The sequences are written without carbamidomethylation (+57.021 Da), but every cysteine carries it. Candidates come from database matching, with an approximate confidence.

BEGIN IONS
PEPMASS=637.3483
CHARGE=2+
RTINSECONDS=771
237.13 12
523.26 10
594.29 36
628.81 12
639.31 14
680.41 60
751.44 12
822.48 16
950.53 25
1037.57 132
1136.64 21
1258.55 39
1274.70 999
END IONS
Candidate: HVSGAAAPPLPTR, confident
Calculated mass: 1272.6939 Da; Mass error: -9.3 ppm; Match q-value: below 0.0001
Assignments:
| m/z | ion |
|---|---|
| 237.13 | b2 |
| 523.26 | b6 |
| 594.29 | b7 |
| 680.41 | y6 |
| 751.44 | y7 |
| 822.48 | y8 |
| 950.53 | y10 |
| 1037.57 | y11 |
| 1136.64 | y12 |

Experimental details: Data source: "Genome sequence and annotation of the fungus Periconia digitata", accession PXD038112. Sample origin: Periconia digitata. Sample conditions: strain: Y3 (CNCM I-4278); material: mycelium. Enzymatic digestion was performed using trypsin. Analysis was carried out on timsTOF Pro.